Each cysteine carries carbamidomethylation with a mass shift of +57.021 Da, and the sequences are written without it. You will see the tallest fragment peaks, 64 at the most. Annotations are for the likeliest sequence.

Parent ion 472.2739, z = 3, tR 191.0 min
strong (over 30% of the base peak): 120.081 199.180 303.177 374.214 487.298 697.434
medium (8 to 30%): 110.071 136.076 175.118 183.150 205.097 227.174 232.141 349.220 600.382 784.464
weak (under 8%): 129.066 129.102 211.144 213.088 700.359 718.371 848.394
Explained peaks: y1+ +R at 175.118, y2+ +G at 232.141, y3+ +A at 303.177, y4+ +A at 374.214, y5+ +L at 487.298, y6+ +L at 600.382, y7+ +P at 697.434, y7++ at 349.220, y8+ +S at 784.464, b2+ +LL at 227.174, b7+ at 718.371, b7-H2O+ at 700.359, a2+ at 199.180, internal GA at 129.066, internal PL-CO at 183.150, internal FG at 205.097, internal PL at 211.144, imm F at 120.081
Ranked matches:
  LLFGAESPLLAAGR: about even, 50%
  LIFGAESPLLAAGR: about even, 50%
These differ only by I and L, which have the same mass.
Precursor neutral mass: 1413.800 Da

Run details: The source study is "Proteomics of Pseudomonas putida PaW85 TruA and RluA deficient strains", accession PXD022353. The sample was sourced from Pseudomonas putida KT2440. The sample: strain: PaW85 (KT2440 isogenic); material: whole cells; genotype: truA deletion; medium: M9 glucose + casamino acids; time: mid-log phase. The digestion used trypsin. Spectra were acquired on LTQ Orbitrap XL.